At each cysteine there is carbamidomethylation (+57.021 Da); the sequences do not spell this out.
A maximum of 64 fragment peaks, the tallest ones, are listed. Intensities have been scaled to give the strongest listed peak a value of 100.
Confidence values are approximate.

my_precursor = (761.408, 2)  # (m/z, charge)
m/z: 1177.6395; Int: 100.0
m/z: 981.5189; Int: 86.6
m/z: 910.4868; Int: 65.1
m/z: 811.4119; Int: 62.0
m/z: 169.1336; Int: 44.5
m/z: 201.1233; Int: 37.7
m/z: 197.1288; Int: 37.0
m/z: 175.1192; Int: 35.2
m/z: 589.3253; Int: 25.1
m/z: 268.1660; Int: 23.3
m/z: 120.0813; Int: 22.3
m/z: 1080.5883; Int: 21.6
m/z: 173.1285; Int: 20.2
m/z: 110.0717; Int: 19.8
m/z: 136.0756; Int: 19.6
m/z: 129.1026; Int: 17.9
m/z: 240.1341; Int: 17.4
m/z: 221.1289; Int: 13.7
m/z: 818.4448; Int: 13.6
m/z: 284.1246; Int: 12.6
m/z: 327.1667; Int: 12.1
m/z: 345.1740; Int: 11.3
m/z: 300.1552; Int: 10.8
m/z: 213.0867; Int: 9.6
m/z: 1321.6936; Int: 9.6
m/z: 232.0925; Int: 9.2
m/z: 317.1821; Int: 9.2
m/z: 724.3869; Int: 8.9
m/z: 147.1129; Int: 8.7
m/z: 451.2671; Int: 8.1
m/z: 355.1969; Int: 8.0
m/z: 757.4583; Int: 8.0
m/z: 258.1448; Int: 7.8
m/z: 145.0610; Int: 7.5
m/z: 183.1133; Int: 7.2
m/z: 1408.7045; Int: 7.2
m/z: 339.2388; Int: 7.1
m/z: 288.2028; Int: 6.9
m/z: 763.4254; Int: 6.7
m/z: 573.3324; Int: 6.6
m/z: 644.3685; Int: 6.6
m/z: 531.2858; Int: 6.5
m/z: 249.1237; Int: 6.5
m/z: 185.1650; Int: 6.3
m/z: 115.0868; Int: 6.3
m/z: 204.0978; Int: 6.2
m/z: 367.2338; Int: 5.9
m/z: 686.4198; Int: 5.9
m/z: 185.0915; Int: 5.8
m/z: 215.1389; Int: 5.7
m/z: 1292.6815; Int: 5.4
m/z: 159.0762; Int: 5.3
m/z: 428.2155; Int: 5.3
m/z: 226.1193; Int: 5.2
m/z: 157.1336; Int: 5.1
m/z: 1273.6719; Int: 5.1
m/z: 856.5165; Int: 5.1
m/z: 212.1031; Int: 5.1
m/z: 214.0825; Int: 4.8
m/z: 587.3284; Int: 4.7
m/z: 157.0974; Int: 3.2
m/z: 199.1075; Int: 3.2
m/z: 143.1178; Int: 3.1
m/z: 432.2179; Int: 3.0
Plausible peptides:
1. LSGSPVAVSCLYLR - firm
Calculated monoisotopic mass: 1520.8021 Da; Share of listed intensity explained: 73%; Backbone bonds with an ion: 11 of 13; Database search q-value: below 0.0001; Organism: Myxococcus xanthus; Observed mass: 1520.801 Da; Order not fixed by the main ion series: L1-S2, C10-L11
Peak annotations:
- 136.0756: imm(Y)
- 145.0610: internal SG
- 157.0974: internal SP-CO
- 169.1336: internal PV-CO
- 173.1285: a2
- 175.1192: y1
- 183.1133: b2-H2O
- 185.0915: internal SP
- 197.1288: internal PV
- 201.1233: b2
- 214.0825: internal SGS-H2O
- 232.0925: internal SGS
- 240.1341: b3-H2O
- 258.1448: b3
- 268.1660: internal PVA
- 288.2028: y2
- 317.1821: a4
- 327.1667: b4-H2O
- 345.1740: b4
- 355.1969: internal SPVA
- 367.2338: internal PVAV
- 451.2671: y3
- 589.3253: y10^2+
- 724.3869: y5
- 811.4119: y6
- 910.4868: y7
- 981.5189: y8
- 1080.5883: y9
- 1177.6395: y10
- 1321.6936: y12

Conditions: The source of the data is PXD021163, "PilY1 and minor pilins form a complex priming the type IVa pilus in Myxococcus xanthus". Sample origin: Myxococcus xanthus DK 1622. Sample conditions: strain: DK1622 derivative. The protease used was trypsin. Data acquired on Q Exactive.